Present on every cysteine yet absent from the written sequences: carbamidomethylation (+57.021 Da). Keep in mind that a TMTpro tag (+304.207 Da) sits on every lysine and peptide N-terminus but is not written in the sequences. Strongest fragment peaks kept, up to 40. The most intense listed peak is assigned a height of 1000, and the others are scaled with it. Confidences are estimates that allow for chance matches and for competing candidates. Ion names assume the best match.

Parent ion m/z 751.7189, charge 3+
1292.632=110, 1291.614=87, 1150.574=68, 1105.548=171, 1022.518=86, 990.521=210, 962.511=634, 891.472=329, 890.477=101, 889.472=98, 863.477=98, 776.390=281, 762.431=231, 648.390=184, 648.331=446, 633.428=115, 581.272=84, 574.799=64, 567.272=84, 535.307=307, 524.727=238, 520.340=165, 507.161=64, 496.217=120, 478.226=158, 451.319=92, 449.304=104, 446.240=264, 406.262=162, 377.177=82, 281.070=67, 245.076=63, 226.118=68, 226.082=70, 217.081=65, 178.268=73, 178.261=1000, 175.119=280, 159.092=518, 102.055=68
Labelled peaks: 175.12: y(1) +R, 377.18: y(3) +SD, 478.23: y(4) +T, 648.33: y(6) +GL, 776.39: y(7) +Q, 889.47: y(8) +L, 990.52: y(9) +T, 1105.55: y(10) +D, 406.26: b(1) +T, 535.31: b(2) +E, 648.39: b(3) +L, 762.43: b(4) +N, 891.47: b(5) +E, 962.51: b(6) +A, 863.48: a(5), 217.08: internal DT, 102.06: imm(E), 159.09: imm(W), 890.48: y(8) iso1
Leading candidate: TELNEAWDTLQGLTSDR
Conf.: confident
Other candidates: nothing close
Modifications: only the fixed ones | Intensity explained: 59% | Cleavages seen: 14 of 16 | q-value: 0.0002 | Source protein: Spectrin alpha chain, erythrocytic 1 (Spta1, P08032) | Residues: 1263-1279 | Organism: Mus musculus | Order not fixed by the main ion series: G12-L13, S15-D16

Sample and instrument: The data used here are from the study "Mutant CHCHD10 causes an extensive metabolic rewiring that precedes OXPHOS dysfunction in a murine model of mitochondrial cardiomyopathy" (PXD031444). Source organism: Mus musculus. The protease used was trypsin. The instrument was Orbitrap Fusion Lumos, and the fragmentation method was HCD.